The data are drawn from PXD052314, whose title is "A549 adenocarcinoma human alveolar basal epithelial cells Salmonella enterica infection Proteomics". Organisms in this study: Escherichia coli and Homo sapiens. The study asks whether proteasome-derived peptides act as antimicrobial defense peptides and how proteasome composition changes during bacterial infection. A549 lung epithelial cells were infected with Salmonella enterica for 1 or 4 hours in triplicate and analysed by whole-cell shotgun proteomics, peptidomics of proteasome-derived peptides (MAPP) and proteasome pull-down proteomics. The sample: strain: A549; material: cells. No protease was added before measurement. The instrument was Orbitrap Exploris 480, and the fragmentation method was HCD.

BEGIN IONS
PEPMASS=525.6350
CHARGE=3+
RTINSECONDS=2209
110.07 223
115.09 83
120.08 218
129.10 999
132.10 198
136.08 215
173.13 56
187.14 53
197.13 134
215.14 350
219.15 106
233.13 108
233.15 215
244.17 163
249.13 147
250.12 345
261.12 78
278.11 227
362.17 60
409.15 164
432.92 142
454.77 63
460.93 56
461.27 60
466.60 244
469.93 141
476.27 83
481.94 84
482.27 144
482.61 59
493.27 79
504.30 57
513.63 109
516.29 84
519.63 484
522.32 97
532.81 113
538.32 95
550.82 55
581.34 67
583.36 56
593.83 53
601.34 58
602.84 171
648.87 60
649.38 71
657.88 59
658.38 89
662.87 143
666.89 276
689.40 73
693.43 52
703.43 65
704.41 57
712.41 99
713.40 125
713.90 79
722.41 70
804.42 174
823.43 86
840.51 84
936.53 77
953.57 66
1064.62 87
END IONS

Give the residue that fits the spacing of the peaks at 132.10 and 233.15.
The gap amounts to 101.05; the matching residue is threonine (T) at residue mass 101.05.

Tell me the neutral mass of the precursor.
From (m/z − 1.00728) × 3 we get 1573.883 Da.

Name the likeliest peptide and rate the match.
ELKEGRQIKPYTL
Estimated probability: 0.99

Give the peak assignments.
132.10 [y1] | 136.08 [immonium Y] | 215.14 [a2] | 233.15 [y2] | 362.17 [internal PYT] | 482.27 [b4-H2O] | 493.27 [y4] | 519.63 [prec-H2O³⁺] | 532.81 [b9-H2O²⁺] | 538.32 [y9²⁺] | 581.34 [b10-H2O²⁺] | 593.83 [y10-H2O²⁺] | 602.84 [y10²⁺] | 657.88 [y11-H2O²⁺] | 658.38 [y11-NH3²⁺] | 662.87 [b11-H2O²⁺] | 666.89 [y11²⁺] | 713.40 [b6] | 713.90 [b12-NH3²⁺] | 722.41 [b12²⁺] | 936.53 [b8-H2O] | 1064.62 [b9-H2O]

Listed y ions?
y1, y2, y4, y9, y10 and y11.

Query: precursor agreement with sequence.
From the calculated m/z, 525.6349, an error of +0.2 ppm follows.